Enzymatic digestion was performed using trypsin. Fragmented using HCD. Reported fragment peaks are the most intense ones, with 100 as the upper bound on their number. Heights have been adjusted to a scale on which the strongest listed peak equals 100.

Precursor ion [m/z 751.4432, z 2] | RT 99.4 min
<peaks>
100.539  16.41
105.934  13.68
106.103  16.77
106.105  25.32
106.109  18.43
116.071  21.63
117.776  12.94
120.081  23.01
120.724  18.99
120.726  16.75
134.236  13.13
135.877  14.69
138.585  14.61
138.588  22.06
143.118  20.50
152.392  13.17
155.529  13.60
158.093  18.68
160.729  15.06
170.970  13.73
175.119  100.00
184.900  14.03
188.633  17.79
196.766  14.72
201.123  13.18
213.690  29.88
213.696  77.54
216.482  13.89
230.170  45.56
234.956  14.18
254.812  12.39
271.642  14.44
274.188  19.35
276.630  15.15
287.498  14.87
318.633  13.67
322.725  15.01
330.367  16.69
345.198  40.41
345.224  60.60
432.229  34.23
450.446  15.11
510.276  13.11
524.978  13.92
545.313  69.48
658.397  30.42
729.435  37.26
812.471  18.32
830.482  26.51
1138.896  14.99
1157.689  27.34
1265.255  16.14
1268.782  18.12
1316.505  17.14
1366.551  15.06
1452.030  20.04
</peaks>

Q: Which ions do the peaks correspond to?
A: 175.119 is y1; 545.313 is b3; 345.224 is y3; 230.170 is tag ion; 345.198 is b1; 729.435 is b5; 432.229 is b2; 658.397 is b4; 1157.689 is y11; 830.482 is b6; 274.188 is y2; 158.093 is y1-NH3; 812.471 is b6-H2O

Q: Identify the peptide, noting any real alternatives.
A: {"[TMT6plex]-DSLLATVLDAVR": 0.99}